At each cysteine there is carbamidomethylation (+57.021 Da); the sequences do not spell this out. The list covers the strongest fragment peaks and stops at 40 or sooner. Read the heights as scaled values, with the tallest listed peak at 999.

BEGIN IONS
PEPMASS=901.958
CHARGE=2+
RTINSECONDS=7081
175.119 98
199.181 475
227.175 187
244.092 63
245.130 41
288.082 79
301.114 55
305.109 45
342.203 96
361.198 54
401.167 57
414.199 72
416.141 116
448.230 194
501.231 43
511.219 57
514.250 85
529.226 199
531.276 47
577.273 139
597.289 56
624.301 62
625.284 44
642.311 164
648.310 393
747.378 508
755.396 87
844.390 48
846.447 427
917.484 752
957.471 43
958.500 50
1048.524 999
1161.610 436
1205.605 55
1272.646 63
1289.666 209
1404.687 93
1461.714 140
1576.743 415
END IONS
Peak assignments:
mz,ion
175.119,y1
361.198,y2
448.230,y3
577.273,y4
648.310,y5
747.378,y6
846.447,y7
917.484,y8
1048.524,y9
1161.610,y10
1289.666,y11
1404.687,y12
1461.714,y13
1576.743,y14
227.175,b2
342.203,b3
514.250,b5
642.311,b6
755.396,b7
957.471,b9
1272.646,y11-NH3
624.301,b6-H2O
625.284,b6-NH3
199.181,a2
244.092,int(DQ)
245.130,int(LM)
288.082,int(DGD)
301.114,int(GDQ)
401.167,int(IDGD)
414.199,int(GDQL)
416.141,int(DGDQ)
Candidates, best first: {"LIDGDQLMAVVAESWR": "99%"}
Modified residues: none
Elemental formula: C79H127N21O25S
Theoretical neutral mass: 1801.9033 Da
Explained intensity: 92%
Cleavages seen: 14 of 15
Protein: Phosphoglucosamine mutase (glmM, A0ABX6EL20)
Measured neutral mass: 1801.901 Da
Stretches of unproven order: none

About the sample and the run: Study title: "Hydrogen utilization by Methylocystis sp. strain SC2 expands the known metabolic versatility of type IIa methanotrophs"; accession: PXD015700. The sample comes from Methylocystis hydrogenophila. Experimental condition: strain: SC2; material: cells. Digest: trypsin. Instrument | Q Exactive.